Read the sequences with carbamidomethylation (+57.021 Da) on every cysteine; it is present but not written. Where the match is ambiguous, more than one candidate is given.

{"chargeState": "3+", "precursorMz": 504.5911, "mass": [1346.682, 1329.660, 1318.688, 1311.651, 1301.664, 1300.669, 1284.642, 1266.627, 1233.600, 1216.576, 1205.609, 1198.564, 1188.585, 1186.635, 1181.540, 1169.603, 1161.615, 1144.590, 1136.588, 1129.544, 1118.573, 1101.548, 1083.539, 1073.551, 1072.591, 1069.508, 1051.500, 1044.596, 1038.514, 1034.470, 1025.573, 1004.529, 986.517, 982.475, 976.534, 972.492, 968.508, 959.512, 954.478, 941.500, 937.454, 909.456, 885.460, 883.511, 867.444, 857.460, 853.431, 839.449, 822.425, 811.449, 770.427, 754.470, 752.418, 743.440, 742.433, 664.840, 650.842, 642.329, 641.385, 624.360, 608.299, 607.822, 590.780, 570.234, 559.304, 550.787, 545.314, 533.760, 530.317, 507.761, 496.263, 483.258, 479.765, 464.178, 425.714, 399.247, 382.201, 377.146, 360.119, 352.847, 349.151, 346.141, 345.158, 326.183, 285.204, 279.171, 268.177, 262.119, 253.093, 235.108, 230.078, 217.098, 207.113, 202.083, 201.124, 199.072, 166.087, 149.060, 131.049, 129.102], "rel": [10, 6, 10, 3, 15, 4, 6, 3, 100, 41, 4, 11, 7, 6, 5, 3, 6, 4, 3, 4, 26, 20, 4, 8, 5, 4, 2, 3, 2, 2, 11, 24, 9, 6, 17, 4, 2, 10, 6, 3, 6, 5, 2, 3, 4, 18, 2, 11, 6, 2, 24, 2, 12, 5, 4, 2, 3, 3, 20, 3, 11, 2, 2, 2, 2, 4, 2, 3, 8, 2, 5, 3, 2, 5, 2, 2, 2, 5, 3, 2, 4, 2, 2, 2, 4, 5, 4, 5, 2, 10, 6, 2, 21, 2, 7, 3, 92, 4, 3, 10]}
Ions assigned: 166.087 is y1 | 279.171 is y2 | 285.204 is b2 | 399.247 is b3 | 641.385 is b5 | 770.427 is b6 | 857.460 is b7 | 1004.529 is b8 | 1118.573 is b9 | 1233.600 is b10 | 1346.682 is b11 | 268.177 is b2-NH3 | 496.263 is b4-NH3 | 624.360 is b5-NH3 | 752.418 is b6-H2O | 839.449 is b7-H2O | 986.517 is b8-H2O | 1101.548 is b9-NH3 | 550.787 is b9-H2O²⁺ | 1216.576 is b10-NH3 | 608.299 is b10-H2O²⁺ | 1329.660 is b11-NH3 | 664.840 is b11-H2O²⁺ | 742.433 is a6 | 976.534 is a8 | 1205.609 is a10 | 1318.688 is a11 | 202.083 is internal ND-CO | 207.113 is internal SF-CO | 217.098 is internal SF-H2O | 230.078 is internal ND | 235.108 is internal SF | 262.119 is internal FN | 349.151 is internal SFN | 377.146 is internal FND | 464.178 is internal SFND
Candidates, best first: {"KRNNKESFNDLF": "99%"}
PTMs: none; Precursor error: -0.9 ppm; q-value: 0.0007; Precursor neutral mass: 1510.751 Da; Specificity: one end was not made by the enzyme

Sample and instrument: Biological source: Caenorhabditis elegans. Conditions of this sample: strain: syp-4::ha(ie29); gfp::cosa-1(meIs8); genotype: HA-tagged SYP-4, GFP-tagged COSA-1; material: meiotic nuclei from germline; time: young adult (48 hours after L1); medium: peptone-enriched nematode growth medium with E. coli OP50; treatment: bait: anti-HA antibody (SYP-4::HA); extract: anti-HA immunoprecipitation, in-gel digestion. Enzyme: chymotrypsin.